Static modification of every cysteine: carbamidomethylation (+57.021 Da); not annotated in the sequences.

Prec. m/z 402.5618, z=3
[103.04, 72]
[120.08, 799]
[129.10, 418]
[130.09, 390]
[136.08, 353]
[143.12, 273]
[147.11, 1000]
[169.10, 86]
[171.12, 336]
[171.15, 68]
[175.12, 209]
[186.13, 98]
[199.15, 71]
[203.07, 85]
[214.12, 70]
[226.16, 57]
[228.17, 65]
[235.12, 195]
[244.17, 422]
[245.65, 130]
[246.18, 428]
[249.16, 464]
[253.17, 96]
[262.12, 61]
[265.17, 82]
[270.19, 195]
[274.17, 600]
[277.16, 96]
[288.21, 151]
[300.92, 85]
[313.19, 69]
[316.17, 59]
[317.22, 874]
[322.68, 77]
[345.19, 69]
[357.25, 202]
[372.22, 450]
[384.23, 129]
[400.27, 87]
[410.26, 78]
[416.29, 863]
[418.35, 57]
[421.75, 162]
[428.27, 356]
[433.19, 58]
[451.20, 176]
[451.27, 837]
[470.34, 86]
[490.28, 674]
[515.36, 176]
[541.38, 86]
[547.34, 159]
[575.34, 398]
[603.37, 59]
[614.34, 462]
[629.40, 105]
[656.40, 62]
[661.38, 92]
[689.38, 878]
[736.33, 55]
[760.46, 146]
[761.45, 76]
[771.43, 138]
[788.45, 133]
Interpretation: PHSEVDAILPK
Reliability: 75%
Close rivals: PHTDVDAILPK (25%)
Precursor neutral mass: 1204.664 Da
Peaks accounted for (top candidate): {"129.10": "y1-H2O", "130.09": "y1-NH3", "147.11": "y1", "226.16": "y2-H2O", "235.12": "b2", "244.17": "y2", "357.25": "y3", "433.19": "b4-H2O", "451.20": "b4", "470.34": "y4", "541.38": "y5", "656.40": "y6", "736.33": "b7"}

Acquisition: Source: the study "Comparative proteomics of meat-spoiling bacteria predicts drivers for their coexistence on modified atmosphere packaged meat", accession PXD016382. The sample: material: bacterial cells; medium: meat simulation medium; time: exponential growth phase. enzyme=trypsin. The peptide ions were fragmented by HCD; the mass spectrometer was Q Exactive HF-X.